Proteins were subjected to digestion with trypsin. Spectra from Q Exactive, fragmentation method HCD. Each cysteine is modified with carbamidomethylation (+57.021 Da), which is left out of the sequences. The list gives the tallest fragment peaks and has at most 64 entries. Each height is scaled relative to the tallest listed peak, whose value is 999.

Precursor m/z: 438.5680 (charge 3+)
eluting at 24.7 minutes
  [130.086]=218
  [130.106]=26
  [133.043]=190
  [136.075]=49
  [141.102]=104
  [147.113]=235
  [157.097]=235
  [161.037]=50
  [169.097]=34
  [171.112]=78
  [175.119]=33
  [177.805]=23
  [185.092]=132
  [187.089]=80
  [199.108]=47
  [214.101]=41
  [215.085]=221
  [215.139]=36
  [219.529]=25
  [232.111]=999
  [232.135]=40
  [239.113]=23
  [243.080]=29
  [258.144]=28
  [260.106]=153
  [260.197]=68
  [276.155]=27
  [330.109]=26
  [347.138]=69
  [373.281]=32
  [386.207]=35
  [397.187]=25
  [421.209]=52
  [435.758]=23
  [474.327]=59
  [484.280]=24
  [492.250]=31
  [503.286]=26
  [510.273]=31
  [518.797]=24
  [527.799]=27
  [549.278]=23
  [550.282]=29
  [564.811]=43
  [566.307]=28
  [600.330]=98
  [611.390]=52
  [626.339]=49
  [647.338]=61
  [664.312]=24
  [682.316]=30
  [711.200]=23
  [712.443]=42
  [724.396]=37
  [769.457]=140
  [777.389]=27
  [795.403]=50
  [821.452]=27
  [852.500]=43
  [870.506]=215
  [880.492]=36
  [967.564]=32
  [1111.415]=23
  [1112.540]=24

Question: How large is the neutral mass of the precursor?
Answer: That works out to 1312.682 Da: (m/z − 1.00728) × 3.

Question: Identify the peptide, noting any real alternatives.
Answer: CVSPTGTHTLLK (very strong)

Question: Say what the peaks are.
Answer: 147.11 (y1) | 260.20 (y2) | 373.28 (y3) | 474.33 (y4) | 611.39 (y5) | 712.44 (y6) | 769.46 (y7) | 870.51 (y8) | 435.76 (y8 2+) | 967.56 (y9) | 484.28 (y9 2+) | 527.80 (y10 2+) | 260.11 (b2) | 347.14 (b3) | 130.09 (y1-NH3) | 852.50 (y8-H2O) | 518.80 (y10-H2O 2+) | 133.04 (a1) | 232.11 (a2) | 157.10 (int SP-CO) | 171.11 (int PT-CO) | 185.09 (int SP) | 199.11 (int PT) | 215.14 (int TL) | 239.11 (int TH)